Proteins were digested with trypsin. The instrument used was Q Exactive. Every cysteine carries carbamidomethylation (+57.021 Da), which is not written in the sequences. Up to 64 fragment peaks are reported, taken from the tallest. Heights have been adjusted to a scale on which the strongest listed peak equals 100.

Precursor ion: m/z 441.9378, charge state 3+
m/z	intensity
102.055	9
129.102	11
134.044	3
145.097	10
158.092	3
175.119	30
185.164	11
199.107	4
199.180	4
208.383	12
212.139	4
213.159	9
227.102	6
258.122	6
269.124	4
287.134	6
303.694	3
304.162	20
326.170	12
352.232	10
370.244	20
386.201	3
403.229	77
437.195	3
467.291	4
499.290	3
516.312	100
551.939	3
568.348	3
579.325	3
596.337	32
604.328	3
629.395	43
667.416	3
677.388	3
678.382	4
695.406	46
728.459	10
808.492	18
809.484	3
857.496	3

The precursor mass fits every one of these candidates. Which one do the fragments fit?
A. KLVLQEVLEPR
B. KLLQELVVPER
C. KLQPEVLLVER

Select C (KLQPEVLLVER).

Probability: 99%
Marked peaks: 102.055 (immonium E), 158.092 (y1-17), 175.119 (y1), 185.164 (int(VL-28)), 199.107 (int(PE-28)), 213.159 (int(VL)), 227.102 (int(PE)), 287.134 (y2-17), 304.162 (y2), 326.170 (int(PEV)), 352.232 (b3-18), 370.244 (b3), 386.201 (y3-17), 403.229 (y3), 467.291 (b4), 499.290 (y4-17), 516.312 (y4), 568.348 (a5), 596.337 (b5), 629.395 (y5), 667.416 (a6), 677.388 (b6-18), 678.382 (b6-17), 695.406 (b6), 728.459 (y6), 808.492 (b7)